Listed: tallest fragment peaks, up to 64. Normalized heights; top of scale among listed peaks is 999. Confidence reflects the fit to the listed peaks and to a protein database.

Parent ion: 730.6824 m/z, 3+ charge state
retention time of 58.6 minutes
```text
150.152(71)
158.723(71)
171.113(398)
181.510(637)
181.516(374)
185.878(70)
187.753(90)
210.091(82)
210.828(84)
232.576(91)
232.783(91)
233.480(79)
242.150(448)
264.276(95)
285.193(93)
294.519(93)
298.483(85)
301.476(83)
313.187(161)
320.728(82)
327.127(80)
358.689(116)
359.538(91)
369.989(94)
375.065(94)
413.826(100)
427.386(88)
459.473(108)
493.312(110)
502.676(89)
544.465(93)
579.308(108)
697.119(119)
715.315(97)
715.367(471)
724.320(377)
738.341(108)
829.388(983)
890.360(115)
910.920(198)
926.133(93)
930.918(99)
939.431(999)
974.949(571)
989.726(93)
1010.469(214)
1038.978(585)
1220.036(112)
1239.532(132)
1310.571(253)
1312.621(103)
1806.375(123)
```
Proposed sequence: LGAAGYPLHAC[Carbamidomethyl]SNYPAWWR, 0.99
Monoisotopic mass: 2189.0265 Da
Share of listed intensity explained: 61%
Cleavages seen: 11 of 18
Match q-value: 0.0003
Source protein: Haloacid dehalogenase-like hydrolase (CHLRE_13g563200v5, A8HR96)
Measured neutral mass: 2189.025 Da
Stretches of unproven order: P7-L8, C11-N13, P15-R19
Ion assignments: 171.113 is b2; 242.150 is b3; 285.193 is a4; 313.187 is b4; 715.315 is y11-H2O++; 715.367 is y5; 724.320 is y11++; 738.341 is b14++; 829.388 is y13++; 910.920 is y14++; 930.918 is y15-NH3++; 939.431 is y15++; 974.949 is y16++; 1010.469 is y17++; 1038.978 is y18++; 1239.532 is y9; 1310.571 is y10; 1312.621 is b13

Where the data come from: organism=Chlamydomonas reinhardtii. Recorded for this sample: strain: CC-4422 (dhc1b-3, mt+); genotype: dhc1b-3 temperature-sensitive dynein-2 heavy chain mutant; material: cilia; treatment: 34 °C for 10 hours, in situ DSSO cross-linking; medium: Tris-acetate-phosphate (TAP); extract: DSSO cross-linked peptides, size exclusion chromatography fraction; fraction: SEC B12. Peptides were produced with trypsin as the protease. Mass spectrometer used: Orbitrap Eclipse.